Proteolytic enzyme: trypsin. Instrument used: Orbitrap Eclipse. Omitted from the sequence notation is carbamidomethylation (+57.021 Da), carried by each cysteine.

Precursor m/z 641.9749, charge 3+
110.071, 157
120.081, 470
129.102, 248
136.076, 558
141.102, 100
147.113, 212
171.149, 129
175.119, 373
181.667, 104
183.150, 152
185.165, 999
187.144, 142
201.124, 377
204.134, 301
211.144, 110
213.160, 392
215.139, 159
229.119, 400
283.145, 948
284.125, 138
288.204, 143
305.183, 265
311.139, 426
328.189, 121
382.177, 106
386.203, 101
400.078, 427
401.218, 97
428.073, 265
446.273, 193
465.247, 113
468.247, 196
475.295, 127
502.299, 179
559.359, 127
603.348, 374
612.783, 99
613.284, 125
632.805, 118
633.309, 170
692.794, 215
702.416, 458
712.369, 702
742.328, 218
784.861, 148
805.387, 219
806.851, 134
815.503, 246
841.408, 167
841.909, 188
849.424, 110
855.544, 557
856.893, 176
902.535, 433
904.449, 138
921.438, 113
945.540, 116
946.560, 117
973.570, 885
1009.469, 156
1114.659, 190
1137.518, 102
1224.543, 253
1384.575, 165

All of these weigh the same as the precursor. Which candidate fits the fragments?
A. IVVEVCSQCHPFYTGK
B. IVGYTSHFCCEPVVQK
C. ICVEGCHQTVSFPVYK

Option A. Compare the matched b and y ions: 15 for A, 2 for B and 1 for C.

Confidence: confident
Assignments:
a2: 185.165
y6: 712.369
imm. Y: 136.076
imm. F: 120.081
b2: 213.160
y2: 204.134
y3: 305.183
y10: 1224.543
y1-H2O: 129.102
y12++: 742.328
y11++: 692.794
y1: 147.113
y4: 468.247
y11: 1384.575
imm. H: 110.071
y8: 1009.469
y13++: 806.851
y10++ M+1: 613.284
int VVE: 328.189
y7: 849.424
y9: 1137.518
y10++: 612.783
Another precursor seems to contribute: YFASLVTGQVAK, 2+, precursor 642.35. Ions: b2 311.139, b3 382.177, y5 502.299, y6 603.348, y7 702.416, y8 815.503, y9 902.535, y10 973.570